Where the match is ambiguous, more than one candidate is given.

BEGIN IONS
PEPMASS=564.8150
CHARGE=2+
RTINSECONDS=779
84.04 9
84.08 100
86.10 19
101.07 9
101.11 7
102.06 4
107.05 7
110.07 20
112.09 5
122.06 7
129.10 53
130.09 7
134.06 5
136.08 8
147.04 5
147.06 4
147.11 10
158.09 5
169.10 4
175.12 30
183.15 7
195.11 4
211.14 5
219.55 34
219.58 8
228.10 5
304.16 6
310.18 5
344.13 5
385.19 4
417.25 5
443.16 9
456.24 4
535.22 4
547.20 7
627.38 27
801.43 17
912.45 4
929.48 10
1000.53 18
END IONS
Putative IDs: {"KAQC[Propionamide]PIIER": "very likely"}
Chemical formula: C48H85N15O14S | Theoretical neutral mass: 1127.6121 Da | Precursor error: +3.0 ppm | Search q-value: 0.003 | Species: Saccharomyces cerevisiae | Residues the ladder does not order: P5-I6
Marked peaks:
84.04 → immonium E-H2O
84.08 → immonium K-NH3
86.10 → immonium L/I
101.07 → immonium Q
101.11 → a1
102.06 → immonium E
112.09 → immonium R-NH3
158.09 → y1-NH3
175.12 → y1
304.16 → y2
310.18 → b3-H2O
385.19 → C[Propionamide]PI internal
417.25 → y3
456.24 → y7-H2O 2+
627.38 → y5
801.43 → y6
912.45 → y7-NH3
929.48 → y7
1000.53 → y8

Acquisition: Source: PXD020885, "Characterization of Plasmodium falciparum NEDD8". Species: Saccharomyces cerevisiae. The study asks whether Plasmodium falciparum NEDD8 is a functional NEDD8 that conjugates to cullins. HA-tagged PfNEDD8 or yeast Rub1 was expressed in a Saccharomyces cerevisiae rub1 deletion strain, and anti-HA immunoprecipitates were analysed by mass spectrometry in three independent experiments. Immunoprecipitates from the wild type strain served as the negative control. Sample conditions: strain: BY4741; material: anti-HA immunoprecipitate of cell lysate; genotype: rub1 deletion expressing HA-tagged P. falciparum NEDD8; treatment: anti-HA immunoprecipitation; medium: YPD; extract: in-gel tryptic digest. Cleavage enzyme: trypsin. Instrument = Q Exactive HF; fragmentation = HCD.